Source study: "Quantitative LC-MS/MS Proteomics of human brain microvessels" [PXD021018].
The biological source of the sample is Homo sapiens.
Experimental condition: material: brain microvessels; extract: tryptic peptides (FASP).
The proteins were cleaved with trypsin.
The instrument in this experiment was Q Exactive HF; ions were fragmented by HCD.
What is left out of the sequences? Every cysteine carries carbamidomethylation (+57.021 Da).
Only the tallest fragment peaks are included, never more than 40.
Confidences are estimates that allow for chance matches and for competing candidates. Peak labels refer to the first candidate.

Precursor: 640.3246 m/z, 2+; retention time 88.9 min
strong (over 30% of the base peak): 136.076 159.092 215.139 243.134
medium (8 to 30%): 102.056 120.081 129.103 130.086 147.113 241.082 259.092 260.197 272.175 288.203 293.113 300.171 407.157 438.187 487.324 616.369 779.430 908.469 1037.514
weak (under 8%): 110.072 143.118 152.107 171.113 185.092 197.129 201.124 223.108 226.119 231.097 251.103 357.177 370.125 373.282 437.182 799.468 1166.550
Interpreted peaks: 147.11 = y1, 260.20 = y2, 373.28 = y3, 487.32 = y4, 616.37 = y5, 779.43 = y6, 908.47 = y7, 1037.51 = y8, 1166.55 = y9, 243.13 = b2, 129.10 = y1-H2O, 130.09 = y1-NH3, 300.17 = y5-NH3++, 215.14 = a2, 231.10 = internal EE-CO, 241.08 = internal EE-H2O, 259.09 = internal EE, 293.11 = internal EY, 357.18 = internal ENL, 407.16 = internal YEN, 102.06 = E immonium, 136.08 = Y immonium
Likeliest peptide: LEEEYENLLK
Match probability: 0.99
Chemical formula: C57H90N12O21 | Monoisotopic mass: 1278.6343 Da | Error: +0.2 ppm | Bonds covered: 9 of 9 | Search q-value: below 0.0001 | Protein: Desmoplakin (DSP, P15924) | Termini: one end was not made by the enzyme | Residues the ladder does not order: none